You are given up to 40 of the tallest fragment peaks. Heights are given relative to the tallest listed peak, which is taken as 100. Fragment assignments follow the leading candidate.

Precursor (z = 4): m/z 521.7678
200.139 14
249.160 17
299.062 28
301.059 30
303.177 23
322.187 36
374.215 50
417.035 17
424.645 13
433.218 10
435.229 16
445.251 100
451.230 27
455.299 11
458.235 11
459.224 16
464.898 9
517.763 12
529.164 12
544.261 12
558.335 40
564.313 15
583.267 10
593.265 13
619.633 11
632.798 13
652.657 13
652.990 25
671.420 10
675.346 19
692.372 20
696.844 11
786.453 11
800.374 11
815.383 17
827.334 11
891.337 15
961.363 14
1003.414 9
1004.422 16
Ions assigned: 322.187 is y2 +FR; 451.230 is y3 +E; 564.313 is y4 +I; 692.372 is y5 +Q; 593.265 is y10^2; 815.383 is y14^2; 455.299 is b4; 786.453 is b7 +PSF; 696.844 is b13^2; 433.218 is y3-H2O; 675.346 is y5-NH3; 827.334 is y6-H2O
Interpretation: KVNIPSFLVSPGDQIEFR plus a calcium ion in place of two protons (+37.947 Da), site not determined
Probability: 0.40
Measured neutral mass: 2083.042 Da

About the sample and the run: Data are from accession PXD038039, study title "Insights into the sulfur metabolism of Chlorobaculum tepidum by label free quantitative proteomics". The sample was sourced from Chlorobaculum tepidum TLS. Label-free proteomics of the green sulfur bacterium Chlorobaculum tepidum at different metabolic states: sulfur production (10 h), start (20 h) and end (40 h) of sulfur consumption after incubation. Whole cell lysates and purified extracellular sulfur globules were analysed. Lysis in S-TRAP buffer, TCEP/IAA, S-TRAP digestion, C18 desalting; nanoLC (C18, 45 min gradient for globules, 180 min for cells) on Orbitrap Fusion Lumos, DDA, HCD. Sample conditions: material: whole cell lysate; time: 40 hours post incubation. The protein sample was treated with trypsin for digestion. The peptide ions were fragmented by HCD.